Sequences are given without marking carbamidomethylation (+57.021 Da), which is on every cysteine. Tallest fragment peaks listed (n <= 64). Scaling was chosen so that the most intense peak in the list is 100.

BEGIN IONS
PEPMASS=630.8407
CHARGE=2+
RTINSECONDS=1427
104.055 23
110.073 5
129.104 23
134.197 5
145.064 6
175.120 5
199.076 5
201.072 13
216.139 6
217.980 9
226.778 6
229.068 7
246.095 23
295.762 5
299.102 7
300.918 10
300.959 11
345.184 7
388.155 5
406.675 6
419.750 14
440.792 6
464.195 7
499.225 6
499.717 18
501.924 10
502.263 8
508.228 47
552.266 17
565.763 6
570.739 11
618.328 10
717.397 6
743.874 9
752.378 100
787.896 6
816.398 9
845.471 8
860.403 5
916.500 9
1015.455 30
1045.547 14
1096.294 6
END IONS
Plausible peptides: {"SKEAQVSEQVR": "fairly confident"}
Modified residues: none
Monoisotopic mass: 1259.6470 Da
Error: +15.7 ppm
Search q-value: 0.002
Species: Brochothrix thermosphacta
Measured neutral mass: 1259.667 Da
Peak annotations:
  175.120 y1
  618.328 y5
  717.397 y6
  845.471 y7
  916.500 y8
  1045.547 y9
  216.139 b2
  345.184 b3

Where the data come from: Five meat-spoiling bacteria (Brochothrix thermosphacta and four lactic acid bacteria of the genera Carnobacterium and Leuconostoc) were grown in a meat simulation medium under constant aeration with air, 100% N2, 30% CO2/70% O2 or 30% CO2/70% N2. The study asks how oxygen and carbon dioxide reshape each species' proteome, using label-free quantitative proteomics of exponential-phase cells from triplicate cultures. The proteins were cleaved with trypsin. Spectra were acquired by HCD fragmentation; the instrument was Q Exactive HF-X.